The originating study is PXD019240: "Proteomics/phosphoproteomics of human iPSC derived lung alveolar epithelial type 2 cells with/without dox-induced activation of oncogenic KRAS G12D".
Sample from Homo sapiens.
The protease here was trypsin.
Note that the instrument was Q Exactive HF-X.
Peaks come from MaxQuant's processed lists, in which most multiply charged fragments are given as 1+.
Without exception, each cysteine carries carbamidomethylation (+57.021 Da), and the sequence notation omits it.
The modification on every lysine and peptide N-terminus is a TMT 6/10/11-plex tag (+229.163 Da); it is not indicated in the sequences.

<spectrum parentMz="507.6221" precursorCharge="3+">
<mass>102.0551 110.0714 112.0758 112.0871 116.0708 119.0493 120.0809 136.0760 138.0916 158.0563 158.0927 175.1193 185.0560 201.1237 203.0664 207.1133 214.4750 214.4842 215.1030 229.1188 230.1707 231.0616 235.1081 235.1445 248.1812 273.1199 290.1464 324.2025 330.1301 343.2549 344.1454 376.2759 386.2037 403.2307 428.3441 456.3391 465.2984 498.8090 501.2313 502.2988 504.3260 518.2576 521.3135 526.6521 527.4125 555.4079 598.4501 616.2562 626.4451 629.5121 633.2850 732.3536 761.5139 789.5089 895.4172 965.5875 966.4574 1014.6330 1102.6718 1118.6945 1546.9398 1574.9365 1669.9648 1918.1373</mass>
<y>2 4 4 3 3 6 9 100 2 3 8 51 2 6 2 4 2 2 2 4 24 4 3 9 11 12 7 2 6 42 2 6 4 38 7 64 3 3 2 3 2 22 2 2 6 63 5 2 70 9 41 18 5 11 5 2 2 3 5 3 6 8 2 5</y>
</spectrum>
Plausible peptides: {"LIVAYVDDLDR": "99%"}
PTMs: only the fixed ones
Elemental formula: C66[13C]4H114N15[15N]O21
Calculated monoisotopic mass: 1519.8449 Da
Bonds covered: 10 of 10
Taxon: Homo sapiens
Precursor neutral mass: 1519.844 Da
Stretches of unproven order: none
Peak annotations: 175.1193: y1; 290.1464: y2; 403.2307: y3; 518.2576: y4; 633.2850: y5; 732.3536: y6; 895.4172: y7; 966.4574: y8; 343.2549: b1; 456.3391: b2; 555.4079: b3; 626.4451: b4; 789.5089: b5; 158.0927: y1-NH3; 273.1199: y2-NH3; 386.2037: y3-NH3; 501.2313: y4-NH3; 616.2562: y5-NH3; 428.3441: a2; 527.4125: a3; 598.4501: a4; 761.5139: a5; 201.1237: int DL-CO; 203.0664: int DD-CO; 207.1133: int AY-CO; 215.1030: int VD; 229.1188: int DL; 231.0616: int DD; 235.1081: int AY; 330.1301: int VDD; 344.1454: int DDL; 112.0871: imm(R-NH3); 136.0760: imm(Y); 230.1707: intact tag